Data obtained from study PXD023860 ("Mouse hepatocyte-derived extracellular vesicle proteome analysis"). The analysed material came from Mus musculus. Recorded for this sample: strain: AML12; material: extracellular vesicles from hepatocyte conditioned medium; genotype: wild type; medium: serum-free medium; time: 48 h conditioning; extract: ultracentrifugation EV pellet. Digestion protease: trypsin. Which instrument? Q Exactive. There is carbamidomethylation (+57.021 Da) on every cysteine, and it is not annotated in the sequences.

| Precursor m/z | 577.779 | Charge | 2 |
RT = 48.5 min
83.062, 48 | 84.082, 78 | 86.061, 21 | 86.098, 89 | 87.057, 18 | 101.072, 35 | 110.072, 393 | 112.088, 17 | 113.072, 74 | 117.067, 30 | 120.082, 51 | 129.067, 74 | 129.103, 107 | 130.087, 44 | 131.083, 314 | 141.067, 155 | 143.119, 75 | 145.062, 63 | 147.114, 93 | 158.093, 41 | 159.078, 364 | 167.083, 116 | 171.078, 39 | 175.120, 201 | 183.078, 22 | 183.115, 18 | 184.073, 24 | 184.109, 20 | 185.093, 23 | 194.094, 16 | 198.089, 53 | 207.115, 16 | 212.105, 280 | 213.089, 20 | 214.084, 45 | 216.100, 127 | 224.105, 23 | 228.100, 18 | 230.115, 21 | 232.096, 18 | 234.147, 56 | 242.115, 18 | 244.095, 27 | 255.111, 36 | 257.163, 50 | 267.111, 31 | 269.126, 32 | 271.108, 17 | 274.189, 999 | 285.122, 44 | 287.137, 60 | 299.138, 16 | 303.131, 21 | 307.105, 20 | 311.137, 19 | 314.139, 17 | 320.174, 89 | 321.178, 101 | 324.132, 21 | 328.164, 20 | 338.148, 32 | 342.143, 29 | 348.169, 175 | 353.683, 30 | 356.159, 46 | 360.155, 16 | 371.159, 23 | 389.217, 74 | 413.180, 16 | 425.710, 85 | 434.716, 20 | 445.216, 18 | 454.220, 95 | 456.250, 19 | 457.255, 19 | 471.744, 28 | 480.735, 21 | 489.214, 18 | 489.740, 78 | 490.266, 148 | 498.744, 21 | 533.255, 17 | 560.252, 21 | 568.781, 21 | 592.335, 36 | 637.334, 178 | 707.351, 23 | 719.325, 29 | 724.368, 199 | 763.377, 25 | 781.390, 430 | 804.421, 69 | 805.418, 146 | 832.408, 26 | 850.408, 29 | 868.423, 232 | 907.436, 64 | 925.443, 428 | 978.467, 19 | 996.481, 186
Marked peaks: 101.07 -> internal-AG-28; 112.09 -> immonium R-17; 117.07 -> internal-GS-28; 120.08 -> immonium F; 129.07 -> internal-AG; 131.08 -> a2; 141.07 -> b2-18; 145.06 -> internal-GS; 158.09 -> y1-17; 159.08 -> b2; 175.12 -> y1; 198.09 -> internal-SAG-18; 212.11 -> b3-18; 214.08 -> internal-SGS-18; 216.10 -> internal-SAG; 230.12 -> b3; 232.10 -> internal-SGS; 257.16 -> y2-17; 269.13 -> b4-18; 274.19 -> y2; 287.14 -> b4; 303.13 -> internal-SAGS; 353.68 -> y6-18(2+); 356.16 -> b5-18; 389.22 -> y3; 413.18 -> b6-18; 425.71 -> y8-18(2+); 434.72 -> y8(2+); 454.22 -> y9-18(2+); 489.74 -> y10-18(2+); 490.27 -> y4; 498.74 -> y10(2+); 533.26 -> y11-18(2+); 637.33 -> y5; 724.37 -> y6; 763.38 -> y7-18; 781.39 -> y7; 850.41 -> y8-18; 868.42 -> y8; 907.44 -> y9-18; 925.44 -> y9; 978.47 -> y10-18; 996.48 -> y10
Assignment: ASAGSGSFTDVR [99%]
Chemical formula: C47H75N15O19
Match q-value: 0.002
From protein: Fibronectin (Fn1, P11276)
Location: 279-290
Organism: Mus musculus
Observed mass: 1153.543 Da
Cleavage: one end was not made by the enzyme